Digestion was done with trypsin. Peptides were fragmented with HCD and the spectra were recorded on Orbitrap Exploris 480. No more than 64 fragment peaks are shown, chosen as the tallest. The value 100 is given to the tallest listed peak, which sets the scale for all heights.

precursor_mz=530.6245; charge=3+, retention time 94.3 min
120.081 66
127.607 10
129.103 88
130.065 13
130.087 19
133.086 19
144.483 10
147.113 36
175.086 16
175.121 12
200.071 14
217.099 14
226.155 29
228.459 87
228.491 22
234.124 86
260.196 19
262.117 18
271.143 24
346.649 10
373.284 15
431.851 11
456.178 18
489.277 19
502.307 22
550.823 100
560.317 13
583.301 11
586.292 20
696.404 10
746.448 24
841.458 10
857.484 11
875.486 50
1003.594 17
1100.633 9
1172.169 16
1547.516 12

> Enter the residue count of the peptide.
The peptide is 13 residues long.

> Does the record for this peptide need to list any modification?
No, none to report.

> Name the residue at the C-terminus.
Lysine (K).

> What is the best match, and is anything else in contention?
NFLDPKELMELLK [almost certain, 99%]

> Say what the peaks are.
immonium F = 120.081, y1-H2O+ = 129.103, y1-NH3+ = 130.087, y1+ = 147.113, internal PK = 226.155, a2+ = 234.124, y2+ = 260.196, b2+ = 262.117, y3+ = 373.284, y9++ = 550.823, y6+ = 746.448, y7-H2O+ = 857.484, y7+ = 875.486, y8+ = 1003.594, y9+ = 1100.633

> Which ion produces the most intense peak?
m/z: 550.823 | Ion: y9++ | Description: the last 9 residues (PKELMELLK), charge 2+

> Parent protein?
Lymphoid-specific helicase (HELLS, Q9NRZ9), residues 764 to 776.

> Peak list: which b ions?
b2.